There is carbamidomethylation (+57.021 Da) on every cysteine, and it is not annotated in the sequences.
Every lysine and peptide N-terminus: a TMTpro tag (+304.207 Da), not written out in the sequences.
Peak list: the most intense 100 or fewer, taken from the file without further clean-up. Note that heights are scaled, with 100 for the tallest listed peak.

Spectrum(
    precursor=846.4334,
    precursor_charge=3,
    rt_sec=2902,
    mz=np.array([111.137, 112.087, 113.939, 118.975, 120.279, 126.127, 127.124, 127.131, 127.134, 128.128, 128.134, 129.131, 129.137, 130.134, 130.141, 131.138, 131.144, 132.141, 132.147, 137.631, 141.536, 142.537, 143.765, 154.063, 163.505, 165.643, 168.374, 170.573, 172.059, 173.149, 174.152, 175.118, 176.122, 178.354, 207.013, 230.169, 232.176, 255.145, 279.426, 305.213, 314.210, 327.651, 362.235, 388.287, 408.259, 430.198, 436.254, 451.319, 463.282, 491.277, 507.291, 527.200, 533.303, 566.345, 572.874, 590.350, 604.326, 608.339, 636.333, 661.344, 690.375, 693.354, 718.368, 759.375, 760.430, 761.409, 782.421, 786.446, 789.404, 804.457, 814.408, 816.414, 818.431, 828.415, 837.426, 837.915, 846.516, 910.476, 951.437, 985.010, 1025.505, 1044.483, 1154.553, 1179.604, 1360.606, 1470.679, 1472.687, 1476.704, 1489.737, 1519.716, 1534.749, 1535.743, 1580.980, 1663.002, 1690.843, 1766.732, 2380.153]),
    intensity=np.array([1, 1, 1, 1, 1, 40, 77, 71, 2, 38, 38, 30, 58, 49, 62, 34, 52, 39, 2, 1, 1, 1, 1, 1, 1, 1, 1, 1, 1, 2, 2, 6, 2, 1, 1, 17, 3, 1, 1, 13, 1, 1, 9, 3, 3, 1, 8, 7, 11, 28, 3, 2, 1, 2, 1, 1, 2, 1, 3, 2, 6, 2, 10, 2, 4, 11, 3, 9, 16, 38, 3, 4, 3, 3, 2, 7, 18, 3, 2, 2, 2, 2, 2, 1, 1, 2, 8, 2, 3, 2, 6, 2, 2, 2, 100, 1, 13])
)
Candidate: MAEGEEKEDQSEDK (confidence 90%)
Modifications: only the fixed ones
Precursor mass error: -0.0 ppm
Matched intensity: 62%
Cleavages seen: 11 of 13
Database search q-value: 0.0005
Observed mass: 2536.278 Da
Order not fixed by the main ion series: S11-E12
Fragment ions: y1 = 451.319 | y2 = 566.345 | y4 = 782.421 | y5 = 910.476 | y6 = 1025.505 | y7 = 1154.553 | b1 = 436.254 | b2 = 507.291 | b3 = 636.333 | b4 = 693.354 | b6 = 951.437 | b9++ = 814.408 | a1 = 408.259 | a3 = 608.339 | cleaved tag = 305.213 | tag reporter = 126.127 | tag reporter = 127.124 | tag reporter = 127.131 | tag reporter = 127.134 | tag reporter = 128.128 | tag reporter = 128.134 | tag reporter = 129.131 | tag reporter = 129.137 | tag reporter = 130.134 | tag reporter = 130.141 | tag reporter = 131.138 | tag reporter = 131.144 | tag reporter = 132.141 | tag reporter = 132.147

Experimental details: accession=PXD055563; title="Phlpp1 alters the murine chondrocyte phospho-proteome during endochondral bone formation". Material from Mus musculus was analysed. Recorded for this sample: material: chondrocytes; extract: total protein (unenriched); fraction: 02. The proteins were cleaved with trypsin. Instrument used: Orbitrap Fusion Lumos.